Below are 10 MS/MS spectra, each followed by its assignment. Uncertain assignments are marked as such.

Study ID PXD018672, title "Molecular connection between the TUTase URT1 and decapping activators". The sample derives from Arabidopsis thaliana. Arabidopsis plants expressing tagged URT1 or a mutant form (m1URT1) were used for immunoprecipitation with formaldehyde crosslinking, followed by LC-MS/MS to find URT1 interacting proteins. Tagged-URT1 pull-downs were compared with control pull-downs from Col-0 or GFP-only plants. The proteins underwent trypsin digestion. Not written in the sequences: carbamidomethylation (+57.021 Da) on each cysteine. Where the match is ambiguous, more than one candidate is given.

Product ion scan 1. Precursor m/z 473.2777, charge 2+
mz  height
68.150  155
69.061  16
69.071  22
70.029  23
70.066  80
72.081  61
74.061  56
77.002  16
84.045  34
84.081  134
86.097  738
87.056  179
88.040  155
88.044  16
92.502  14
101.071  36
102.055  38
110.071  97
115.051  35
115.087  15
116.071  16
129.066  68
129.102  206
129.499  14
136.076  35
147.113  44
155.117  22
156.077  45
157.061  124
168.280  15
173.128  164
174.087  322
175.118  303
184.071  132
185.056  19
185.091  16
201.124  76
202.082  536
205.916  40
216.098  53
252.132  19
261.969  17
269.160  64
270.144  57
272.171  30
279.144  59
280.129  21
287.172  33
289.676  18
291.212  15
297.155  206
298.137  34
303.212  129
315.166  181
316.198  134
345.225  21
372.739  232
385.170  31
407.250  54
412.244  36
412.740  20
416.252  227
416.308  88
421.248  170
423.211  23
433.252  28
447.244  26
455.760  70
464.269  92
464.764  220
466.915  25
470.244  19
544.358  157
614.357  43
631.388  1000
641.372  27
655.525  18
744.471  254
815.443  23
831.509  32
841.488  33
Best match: NSISQIKR
Match probability: 0.98
Formula: C39H72N14O13 | Intensity explained: 71% | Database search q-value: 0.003
Fragment annotation: imm(Q-NH3) 84.045; imm(K-NH3) 84.081; imm(L/I) 86.097; a(1) 87.056; imm(Q) 101.071; SI-CO internal 173.128; a(2) 174.087; y(1) 175.118; b(2)-H2O 184.071; b(2)-NH3 185.056; SI internal 201.124; b(2) 202.082; SQ internal 216.098; a(3) 287.172; b(3)-H2O 297.155; b(3)-NH3 298.137; y(2) 303.212; b(3) 315.166; y(5)(2+) 316.198; y(6)(2+) 372.739; b(4)-NH3 385.170; y(7)-H2O(2+) 407.250; y(7)(2+) 416.252; precursor-H2O(2+) 464.269; precursor-NH3(2+) 464.764; y(4) 544.358; y(5)-NH3 614.357; y(5) 631.388; y(6) 744.471; y(7) 831.509

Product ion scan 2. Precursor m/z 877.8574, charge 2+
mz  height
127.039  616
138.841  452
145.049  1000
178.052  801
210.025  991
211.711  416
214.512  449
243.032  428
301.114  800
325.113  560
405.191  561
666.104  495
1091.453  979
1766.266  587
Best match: ANDFSEGNDNEEQSAK
Match probability: 0.60
Other candidates: something else (0.40)
Fragment annotation: b(3) 301.114; y(10) 1091.453

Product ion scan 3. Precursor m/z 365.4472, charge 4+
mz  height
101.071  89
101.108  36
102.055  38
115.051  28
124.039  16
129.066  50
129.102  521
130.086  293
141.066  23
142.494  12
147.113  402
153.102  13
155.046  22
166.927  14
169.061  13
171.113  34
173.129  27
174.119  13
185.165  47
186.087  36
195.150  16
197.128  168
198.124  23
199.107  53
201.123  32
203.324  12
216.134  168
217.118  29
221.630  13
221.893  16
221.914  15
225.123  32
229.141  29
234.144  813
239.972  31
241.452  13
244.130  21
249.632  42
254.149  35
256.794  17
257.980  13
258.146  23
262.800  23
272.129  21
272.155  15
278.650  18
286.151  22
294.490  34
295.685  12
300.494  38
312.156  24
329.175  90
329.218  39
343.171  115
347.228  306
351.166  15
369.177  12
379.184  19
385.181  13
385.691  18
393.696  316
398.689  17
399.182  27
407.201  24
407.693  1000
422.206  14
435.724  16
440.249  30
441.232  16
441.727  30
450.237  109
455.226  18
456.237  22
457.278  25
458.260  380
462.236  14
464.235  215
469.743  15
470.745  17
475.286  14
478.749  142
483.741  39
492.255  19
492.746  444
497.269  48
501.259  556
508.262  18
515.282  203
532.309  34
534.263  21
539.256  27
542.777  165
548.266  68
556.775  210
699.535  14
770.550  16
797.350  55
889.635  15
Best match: GGERREELGQLSK
Match probability: 0.99
Formula: C59H103N21O22 | Intensity explained: 68% | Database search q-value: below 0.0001
Fragment annotation: imm(Q) 101.071; imm(K) 101.108; imm(E) 102.055; b(2) 115.051; y(1)-H2O 129.102; y(1)-NH3 130.086; y(1) 147.113; LG internal 171.113; LS-CO internal 173.129; y(3)(2+) 174.119; GQ internal 186.087; LS internal 201.123; y(2)-H2O 216.134; y(2)-NH3 217.118; y(4)-H2O(2+) 229.141; y(2) 234.144; y(5)-NH3(2+) 258.146; b(7)(3+) 272.129; b(5)(2+) 278.650; ER internal 286.151; y(3)-H2O 329.218; b(6)(2+) 343.171; y(3) 347.228; b(7)-H2O(2+) 398.689; b(7)-NH3(2+) 399.182; b(7)(2+) 407.693; b(8)-H2O(2+) 455.226; y(4)-H2O 457.278; y(4)-NH3 458.260; b(8)(2+) 464.235; y(4) 475.286; b(9)-H2O(2+) 483.741; b(9)(2+) 492.746; y(5)-NH3 515.282; y(5) 532.309; b(10)-NH3(2+) 548.266; b(10)(2+) 556.775; b(7)-NH3 797.350

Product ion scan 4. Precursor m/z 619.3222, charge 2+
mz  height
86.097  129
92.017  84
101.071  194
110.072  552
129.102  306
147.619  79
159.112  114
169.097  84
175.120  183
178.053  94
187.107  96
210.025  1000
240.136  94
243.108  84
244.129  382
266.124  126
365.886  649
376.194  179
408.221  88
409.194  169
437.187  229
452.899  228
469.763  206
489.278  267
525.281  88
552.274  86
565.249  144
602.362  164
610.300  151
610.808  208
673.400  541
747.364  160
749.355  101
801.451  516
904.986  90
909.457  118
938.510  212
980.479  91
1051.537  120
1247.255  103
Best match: GNQHQALLSNR
Match probability: 0.99
Formula: C50H84N20O17 | Intensity explained: 49% | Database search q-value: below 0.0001
Fragment annotation: imm(L/I) 86.097; imm(Q) 101.071; imm(H) 110.072; y(1) 175.120; NQ internal 243.108; QH internal 266.124; y(3) 376.194; a(4) 409.194; b(4) 437.187; y(8)(2+) 469.763; y(4) 489.278; y(9)-NH3(2+) 525.281; b(5) 565.249; y(5) 602.362; precursor-NH3(2+) 610.808; y(6) 673.400; y(7) 801.451; y(8) 938.510

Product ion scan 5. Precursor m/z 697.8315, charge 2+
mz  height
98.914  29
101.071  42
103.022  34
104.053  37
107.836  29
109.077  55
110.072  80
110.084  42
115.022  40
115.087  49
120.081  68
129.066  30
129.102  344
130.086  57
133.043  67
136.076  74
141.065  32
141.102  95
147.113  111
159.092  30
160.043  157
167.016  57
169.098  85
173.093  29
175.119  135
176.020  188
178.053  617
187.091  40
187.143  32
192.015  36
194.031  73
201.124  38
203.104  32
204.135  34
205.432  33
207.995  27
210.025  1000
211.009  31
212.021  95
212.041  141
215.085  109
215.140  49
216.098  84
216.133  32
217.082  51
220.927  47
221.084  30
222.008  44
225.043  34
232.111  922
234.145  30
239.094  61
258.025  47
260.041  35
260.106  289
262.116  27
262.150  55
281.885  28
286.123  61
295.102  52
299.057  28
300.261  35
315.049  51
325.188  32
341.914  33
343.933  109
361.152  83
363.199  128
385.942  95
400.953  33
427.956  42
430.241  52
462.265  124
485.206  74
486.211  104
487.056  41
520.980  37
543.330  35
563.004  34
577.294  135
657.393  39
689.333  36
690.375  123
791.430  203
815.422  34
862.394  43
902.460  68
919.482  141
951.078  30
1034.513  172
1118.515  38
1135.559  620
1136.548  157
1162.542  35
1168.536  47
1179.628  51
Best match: CVTDQTLDVTSR
Match probability: 0.99
Formula: C55H95N17O23S | Intensity explained: 35% | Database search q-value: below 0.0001
Fragment annotation: imm(Q) 101.071; a(1) 133.043; y(1) 175.119; a(2) 232.111; b(2) 260.106; y(2) 262.150; b(3) 361.152; y(3) 363.199; y(4) 462.265; y(5) 577.294; y(6) 690.375; y(7) 791.430; y(8)-NH3 902.460; y(8) 919.482; y(9) 1034.513; y(10) 1135.559

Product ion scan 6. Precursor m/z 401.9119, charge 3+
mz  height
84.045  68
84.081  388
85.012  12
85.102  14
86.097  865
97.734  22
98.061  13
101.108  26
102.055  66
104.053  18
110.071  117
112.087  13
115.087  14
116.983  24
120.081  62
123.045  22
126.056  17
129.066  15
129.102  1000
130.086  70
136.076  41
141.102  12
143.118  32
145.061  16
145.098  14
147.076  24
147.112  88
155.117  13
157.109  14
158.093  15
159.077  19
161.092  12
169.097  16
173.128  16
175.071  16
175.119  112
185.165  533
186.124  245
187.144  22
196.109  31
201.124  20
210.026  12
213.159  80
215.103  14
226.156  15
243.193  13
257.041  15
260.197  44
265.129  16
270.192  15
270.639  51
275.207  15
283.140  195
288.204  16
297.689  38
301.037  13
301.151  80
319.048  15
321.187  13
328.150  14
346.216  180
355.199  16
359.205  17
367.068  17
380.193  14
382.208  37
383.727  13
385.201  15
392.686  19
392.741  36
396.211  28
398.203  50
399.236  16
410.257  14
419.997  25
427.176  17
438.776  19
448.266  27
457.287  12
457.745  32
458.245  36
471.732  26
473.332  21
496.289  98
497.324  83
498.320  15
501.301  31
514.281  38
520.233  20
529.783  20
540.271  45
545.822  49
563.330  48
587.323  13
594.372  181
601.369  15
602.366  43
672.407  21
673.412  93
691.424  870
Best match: LVDGKPPPRPK
Match probability: 0.99
Formula: C55H94N16O14 | Intensity explained: 71% | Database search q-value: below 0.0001
Fragment annotation: imm(K-NH3) 84.081; imm(L/I) 86.097; imm(K) 101.108; imm(R-NH3) 112.087; y(1)-H2O 129.102; y(1)-NH3 130.086; y(1) 147.112; a(2) 185.165; GK internal 186.124; b(2) 213.159; VD internal 215.103; y(2)-H2O 226.156; y(5)(2+) 297.689; DGK internal 301.151; y(6)(2+) 346.216; b(4) 385.201; DGKP internal 398.203; y(7)(2+) 410.257; y(8)(2+) 438.776; PPPR internal 448.266; y(9)(2+) 496.289; y(4) 497.324; y(10)(2+) 545.822; y(5) 594.372; precursor(2+) 602.366; y(6) 691.424

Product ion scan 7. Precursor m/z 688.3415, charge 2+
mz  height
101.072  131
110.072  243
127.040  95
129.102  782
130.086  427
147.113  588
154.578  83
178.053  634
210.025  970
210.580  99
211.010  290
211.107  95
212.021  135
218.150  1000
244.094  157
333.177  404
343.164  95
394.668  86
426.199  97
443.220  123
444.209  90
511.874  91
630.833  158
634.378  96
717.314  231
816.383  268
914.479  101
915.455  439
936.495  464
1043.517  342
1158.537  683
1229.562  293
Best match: DSVGRSDVVQDAK
Match probability: 0.99
Formula: C55H94N18O23 | Intensity explained: 63% | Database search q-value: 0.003
Fragment annotation: imm(Q) 101.072; y(1)-H2O 129.102; y(1)-NH3 130.086; y(1) 147.113; y(2) 218.150; QD internal 244.094; y(3) 333.177; VQD internal 343.164; y(4)-H2O 443.220; y(4)-NH3 444.209; y(12)(2+) 630.833; b(7) 717.314; b(8) 816.383; b(9) 915.455; b(10) 1043.517; b(11) 1158.537; b(12) 1229.562

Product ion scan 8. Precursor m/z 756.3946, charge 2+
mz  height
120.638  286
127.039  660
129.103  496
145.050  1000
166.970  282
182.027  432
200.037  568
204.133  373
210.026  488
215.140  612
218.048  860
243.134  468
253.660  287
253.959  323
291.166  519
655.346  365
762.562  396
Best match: ELAATENKHNLSGK
Match probability: 0.90
Formula: C63H106N20O23 | Intensity explained: 34% | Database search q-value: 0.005
Fragment annotation: y(1)-H2O 129.103; y(2) 204.133; a(2) 215.140; b(2) 243.134; y(3) 291.166; y(6) 655.346

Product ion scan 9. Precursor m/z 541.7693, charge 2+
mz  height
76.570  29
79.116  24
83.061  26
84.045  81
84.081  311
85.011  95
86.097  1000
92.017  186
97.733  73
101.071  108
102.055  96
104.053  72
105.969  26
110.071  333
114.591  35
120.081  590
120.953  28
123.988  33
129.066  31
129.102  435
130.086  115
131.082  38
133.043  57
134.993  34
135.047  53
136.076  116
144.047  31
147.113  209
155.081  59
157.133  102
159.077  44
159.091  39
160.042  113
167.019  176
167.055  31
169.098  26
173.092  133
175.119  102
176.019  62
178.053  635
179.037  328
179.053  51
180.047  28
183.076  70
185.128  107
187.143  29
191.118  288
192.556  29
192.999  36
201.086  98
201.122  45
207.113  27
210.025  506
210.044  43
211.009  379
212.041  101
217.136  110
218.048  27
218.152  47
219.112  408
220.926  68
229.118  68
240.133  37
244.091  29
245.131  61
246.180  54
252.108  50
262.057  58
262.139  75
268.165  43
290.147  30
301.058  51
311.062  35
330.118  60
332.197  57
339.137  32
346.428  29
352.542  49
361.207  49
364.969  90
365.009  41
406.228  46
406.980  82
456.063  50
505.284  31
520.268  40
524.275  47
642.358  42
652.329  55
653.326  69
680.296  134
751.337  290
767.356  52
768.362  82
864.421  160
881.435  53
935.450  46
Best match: FALACNTSAK
Match probability: 0.99
Formula: C46H75N13O15S | Intensity explained: 39% | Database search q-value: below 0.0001 | Protein: Replication factor C subunit 2 (RFC2, Q9CAM7)
Fragment annotation: imm(K-NH3) 84.081; imm(L/I) 86.097; imm(F) 120.081; y(1)-H2O 129.102; y(1)-NH3 130.086; imm(C(cam)) 133.043; y(1) 147.113; a(2) 191.118; y(2)-NH3 201.122; y(2) 218.152; b(2) 219.112; b(3) 332.197; y(4) 406.228; y(5) 520.268; y(6) 680.296; y(7) 751.337; y(8) 864.421; y(9) 935.450

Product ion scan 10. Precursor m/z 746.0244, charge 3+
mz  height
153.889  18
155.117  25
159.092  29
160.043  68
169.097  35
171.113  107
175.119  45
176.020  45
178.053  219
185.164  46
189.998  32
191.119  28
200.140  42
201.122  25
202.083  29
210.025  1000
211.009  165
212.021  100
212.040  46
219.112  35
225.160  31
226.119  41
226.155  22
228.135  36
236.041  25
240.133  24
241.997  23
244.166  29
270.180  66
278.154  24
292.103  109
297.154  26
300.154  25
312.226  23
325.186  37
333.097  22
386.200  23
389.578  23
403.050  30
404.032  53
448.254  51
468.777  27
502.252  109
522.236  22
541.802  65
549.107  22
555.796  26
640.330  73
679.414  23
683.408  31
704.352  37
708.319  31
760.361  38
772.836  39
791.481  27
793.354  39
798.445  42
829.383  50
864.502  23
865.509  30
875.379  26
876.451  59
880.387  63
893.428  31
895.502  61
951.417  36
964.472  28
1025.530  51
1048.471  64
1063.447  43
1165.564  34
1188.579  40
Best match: ISNAYPKDVEAPASGVDDMTR
Match probability: 0.90
Formula: C94H150N26O35S | Intensity explained: 9% | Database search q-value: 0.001
Fragment annotation: y(1) 175.119; b(2) 201.122; b(3)-H2O 297.154; b(4) 386.200; y(4) 522.236; y(7) 793.354; y(8) 880.387; y(9) 951.417; y(10) 1048.471; b(11) 1188.579